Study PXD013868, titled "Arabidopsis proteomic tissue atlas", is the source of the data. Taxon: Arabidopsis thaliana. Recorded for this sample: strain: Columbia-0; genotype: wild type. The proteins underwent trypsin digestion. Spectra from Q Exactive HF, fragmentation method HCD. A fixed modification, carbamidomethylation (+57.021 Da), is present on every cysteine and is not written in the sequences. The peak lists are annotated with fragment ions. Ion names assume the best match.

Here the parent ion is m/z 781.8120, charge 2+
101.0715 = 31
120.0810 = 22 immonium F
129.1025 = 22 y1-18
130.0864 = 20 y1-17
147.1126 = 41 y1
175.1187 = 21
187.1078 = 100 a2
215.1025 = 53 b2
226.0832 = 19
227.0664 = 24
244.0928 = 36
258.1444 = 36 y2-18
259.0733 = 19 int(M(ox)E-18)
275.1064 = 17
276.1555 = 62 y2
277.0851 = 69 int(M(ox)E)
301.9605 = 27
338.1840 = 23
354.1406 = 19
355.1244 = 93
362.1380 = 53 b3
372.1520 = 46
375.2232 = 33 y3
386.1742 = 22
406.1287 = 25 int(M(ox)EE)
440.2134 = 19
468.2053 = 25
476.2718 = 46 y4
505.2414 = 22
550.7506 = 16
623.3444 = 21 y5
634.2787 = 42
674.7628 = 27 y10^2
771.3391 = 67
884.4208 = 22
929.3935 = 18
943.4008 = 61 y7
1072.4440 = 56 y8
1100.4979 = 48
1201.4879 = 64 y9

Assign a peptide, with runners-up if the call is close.
1. DVM(ox)EECCFTVEK - 0.99
Likely also present: QDQIM(ox)SFM(ox)EVSEIHENSER (3+, m/z 781.01): 175.1187 = y1; 244.0928 = b2; 372.1520 = b3; 634.2787 = y5; 771.3391 = y6; 884.4208 = y7; 1100.4979 = y9